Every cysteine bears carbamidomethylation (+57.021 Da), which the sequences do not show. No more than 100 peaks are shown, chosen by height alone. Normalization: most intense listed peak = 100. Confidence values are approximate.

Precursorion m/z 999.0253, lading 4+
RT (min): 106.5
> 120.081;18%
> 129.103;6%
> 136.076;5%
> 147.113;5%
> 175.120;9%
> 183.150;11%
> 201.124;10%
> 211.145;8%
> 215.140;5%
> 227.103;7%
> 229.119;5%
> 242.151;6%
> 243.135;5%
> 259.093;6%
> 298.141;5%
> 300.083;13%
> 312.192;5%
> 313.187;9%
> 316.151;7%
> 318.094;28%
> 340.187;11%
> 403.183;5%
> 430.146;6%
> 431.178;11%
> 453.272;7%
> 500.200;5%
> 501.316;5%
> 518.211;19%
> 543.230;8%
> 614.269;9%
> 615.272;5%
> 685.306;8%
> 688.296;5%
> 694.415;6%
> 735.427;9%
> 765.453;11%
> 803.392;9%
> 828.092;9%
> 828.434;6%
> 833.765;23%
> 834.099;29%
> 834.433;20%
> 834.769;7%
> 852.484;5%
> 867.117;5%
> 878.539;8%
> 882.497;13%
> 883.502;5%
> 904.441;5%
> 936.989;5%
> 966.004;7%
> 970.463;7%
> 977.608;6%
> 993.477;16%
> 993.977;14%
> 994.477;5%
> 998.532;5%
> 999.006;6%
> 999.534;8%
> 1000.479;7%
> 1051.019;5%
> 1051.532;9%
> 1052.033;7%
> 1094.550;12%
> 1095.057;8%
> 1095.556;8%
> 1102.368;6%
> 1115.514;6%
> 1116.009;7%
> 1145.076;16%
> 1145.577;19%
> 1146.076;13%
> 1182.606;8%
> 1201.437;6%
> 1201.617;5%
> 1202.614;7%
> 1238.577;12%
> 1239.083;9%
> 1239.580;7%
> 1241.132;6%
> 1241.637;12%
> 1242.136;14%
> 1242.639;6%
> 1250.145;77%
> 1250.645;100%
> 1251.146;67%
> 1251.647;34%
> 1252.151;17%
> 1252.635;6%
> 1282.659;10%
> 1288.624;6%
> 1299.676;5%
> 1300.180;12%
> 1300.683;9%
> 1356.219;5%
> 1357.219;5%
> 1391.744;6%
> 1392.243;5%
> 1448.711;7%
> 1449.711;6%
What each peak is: 1250.65 (y24++ 13C) | 1250.15 (y24++) | 1251.15 (y24++ 13C2) | 1251.65 (y24++ 13C3) | 834.10 (y24+++ 13C) | 318.09 (b3) | 833.77 (y24+++) | 834.43 (y24+++ 13C2) | 1145.58 (y22++ 13C) | 518.21 (b5) | 120.08 (immonium F) | 1145.08 (y22++) | 1242.14 (y24-NH3++ 13C) | 882.50 (y8) | 1146.08 (y22++ 13C2) | 300.08 (b3-H2O) | 1241.64 (y24-NH3++) | 1300.18 (y25++ 13C) | 1094.55 (y21++) | 340.19 (PEL internal) | 183.15 (PL-CO internal) | 431.18 (b4) | 201.12 (LS internal) | 1282.66 (b12) | 1300.68 (y25++ 13C2) | 313.19 (LQA internal) | 175.12 (y1) | 735.43 (y7) | 211.15 (PL internal) | 1182.61 (y11) | 1095.06 (y21++ 13C) | 1095.56 (y21++ 13C2) | 834.77 (y24+++ 13C3) | 227.10 (PE internal) | 1448.71 (y13) | 316.15 (SDL internal) | 453.27 (PELL internal) | 694.42 (PELLLQ internal) | 1241.13 (y24-H2O++) | 1391.74 (y27++) | 242.15 (LQ internal) | 1242.64 (y24-NH3++ 13C2) | 1449.71 (y13 13C) | 298.14 (SDL-H2O internal) | 883.50 (y8 13C) | 1392.24 (y27++ 13C) | 1356.22 (y26++) | 500.20 (b5-H2O) | 243.14 (EL internal) | 1299.68 (y25++) | 229.12 (DL internal) | 501.32 (y5) | 936.99 (y17++) | 312.19 (PLT internal) | 403.18 (a4) | 215.14 (LT internal) | 1201.62 (y23++)
Candidate: DSDLSPELLLQALVPLTSGNGPLTLHEGQDFPHGGVLR
Confidence: 99%
Mods: none
Calculated monoisotopic mass: 3992.0643 Da
Mass error: +1.9 ppm
Explained intensity: 72%
Protein: Cullin-9 (CUL9, Q8IWT3)
Taxon: Homo sapiens
Observed mass: 3992.072 Da
Order not fixed by the main ion series: D1-D3, P6-Q11, S18-G21, P22-L25, H26-E27, G28-D30, P32-H33, G34-L37

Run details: Sample origin: Homo sapiens. Conditions of this sample: material: kidney tissue; method: LC-MS/MS, Q Exactive HF. Protein cleavage by trypsin. Peptide fragmentation: HCD.